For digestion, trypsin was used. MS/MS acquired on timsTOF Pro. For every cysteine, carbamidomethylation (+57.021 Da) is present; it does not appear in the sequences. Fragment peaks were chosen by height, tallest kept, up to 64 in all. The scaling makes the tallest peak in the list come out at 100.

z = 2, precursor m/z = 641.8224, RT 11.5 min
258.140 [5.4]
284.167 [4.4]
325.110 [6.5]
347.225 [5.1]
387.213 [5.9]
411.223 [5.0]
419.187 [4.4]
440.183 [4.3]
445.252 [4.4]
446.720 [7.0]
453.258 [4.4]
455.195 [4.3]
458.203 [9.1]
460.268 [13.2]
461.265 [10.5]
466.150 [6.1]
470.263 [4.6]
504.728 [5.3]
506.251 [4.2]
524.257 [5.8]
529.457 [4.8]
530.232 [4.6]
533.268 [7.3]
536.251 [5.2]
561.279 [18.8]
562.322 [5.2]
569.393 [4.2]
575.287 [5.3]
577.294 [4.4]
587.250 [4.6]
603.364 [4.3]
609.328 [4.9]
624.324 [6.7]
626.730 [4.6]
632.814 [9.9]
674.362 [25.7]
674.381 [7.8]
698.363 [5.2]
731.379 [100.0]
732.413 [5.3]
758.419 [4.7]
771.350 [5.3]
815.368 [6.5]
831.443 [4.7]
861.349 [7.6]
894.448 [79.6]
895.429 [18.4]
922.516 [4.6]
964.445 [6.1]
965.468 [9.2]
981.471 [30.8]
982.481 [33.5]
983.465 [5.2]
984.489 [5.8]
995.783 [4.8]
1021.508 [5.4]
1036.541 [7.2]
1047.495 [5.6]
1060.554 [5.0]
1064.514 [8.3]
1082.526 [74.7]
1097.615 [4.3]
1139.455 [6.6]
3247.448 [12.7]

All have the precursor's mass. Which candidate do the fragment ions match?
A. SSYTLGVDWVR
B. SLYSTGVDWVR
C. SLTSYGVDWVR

Answer: C
The number of matched b and y ions is 4 for A, 5 for B and 7 for C.

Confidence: 0.99
Fragment ions: 458.203 (int(GVDW)), 460.268 (y3), 575.287 (y4), 632.814 (parent-H2O^2), 674.362 (y5), 731.379 (y6), 894.448 (y7), 964.445 (y8-NH3), 981.471 (y8), 982.481 (y8 M+1), 1064.514 (y9-H2O), 1082.526 (y9)